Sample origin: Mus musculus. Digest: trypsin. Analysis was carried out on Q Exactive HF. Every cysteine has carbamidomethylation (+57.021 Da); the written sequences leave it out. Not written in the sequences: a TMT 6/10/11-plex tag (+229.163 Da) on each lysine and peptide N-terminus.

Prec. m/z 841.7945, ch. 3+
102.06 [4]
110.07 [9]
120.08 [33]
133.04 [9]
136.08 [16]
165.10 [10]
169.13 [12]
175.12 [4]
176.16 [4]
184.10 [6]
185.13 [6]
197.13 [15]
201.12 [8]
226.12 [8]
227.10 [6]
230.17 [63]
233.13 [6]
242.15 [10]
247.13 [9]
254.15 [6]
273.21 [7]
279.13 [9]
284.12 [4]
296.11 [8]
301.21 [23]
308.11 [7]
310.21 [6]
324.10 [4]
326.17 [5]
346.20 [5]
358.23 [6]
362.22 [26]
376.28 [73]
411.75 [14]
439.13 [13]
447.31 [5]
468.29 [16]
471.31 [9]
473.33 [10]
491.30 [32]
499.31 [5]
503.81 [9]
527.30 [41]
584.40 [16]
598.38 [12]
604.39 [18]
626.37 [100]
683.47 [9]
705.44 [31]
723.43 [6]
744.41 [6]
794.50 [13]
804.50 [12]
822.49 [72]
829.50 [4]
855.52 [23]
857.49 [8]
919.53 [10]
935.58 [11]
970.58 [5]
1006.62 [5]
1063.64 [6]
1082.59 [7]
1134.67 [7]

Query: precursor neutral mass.
Multiplying (m/z − 1.00728) by 3 gives a neutral mass of 2522.362 Da.

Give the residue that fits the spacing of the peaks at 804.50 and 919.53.
The two peaks differ by 115.03; this matches aspartate (D), residue mass 115.03.

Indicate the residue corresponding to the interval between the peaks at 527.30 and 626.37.
That is a gap of 99.07, so it matches valine (V) (residue mass 99.07).

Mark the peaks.
m/z 376.28: y1 +K
m/z 491.30: y2 +D
m/z 604.39: y3 +L
m/z 705.44: y4 +T
m/z 804.50: y5 +V
m/z 919.53: y6 +D
m/z 1082.59: y7 +Y
m/z 301.21: b1 +A
m/z 527.30: b3 +PE
m/z 626.37: b4 +V
m/z 723.43: b5 +P
m/z 822.49: b6 +V
m/z 935.58: b7 +I
m/z 1006.62: b8 +A
m/z 1063.64: b9 +G
m/z 1134.67: b10 +A
m/z 273.21: a1
m/z 499.31: a3
m/z 598.38: a4
m/z 794.50: a6
m/z 169.13: int(VP-CO)
m/z 185.13: int(IA)
m/z 197.13: int(VP)
m/z 201.12: int(VT)
m/z 227.10: int(PE)
m/z 242.15: int(IAG)
m/z 296.11: int(CY-CO)
m/z 308.11: int(FC)
m/z 310.21: int(PVI)
m/z 324.10: int(CY)
m/z 326.17: int(PEV)
m/z 439.13: int(CYD)
m/z 102.06: E immonium
m/z 120.08: F immonium
m/z 133.04: C(cam) immonium
m/z 136.08: Y immonium
m/z 230.17: tag ion

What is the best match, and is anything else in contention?
1) APEVPVIAGAFCYDVTLDK | very high

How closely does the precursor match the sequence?
The computed m/z is 841.7905; the error is therefore +4.8 ppm.

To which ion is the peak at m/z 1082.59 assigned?
m/z 1082.59 is y7: the last 7 residues (YDVTLDK), charge 1+.

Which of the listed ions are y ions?
y1, y2, y3, y4, y5, y6 and y7.

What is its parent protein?
Large ribosomal subunit protein mL39 (Mrpl39, Q9JKF7), residues 166 to 184.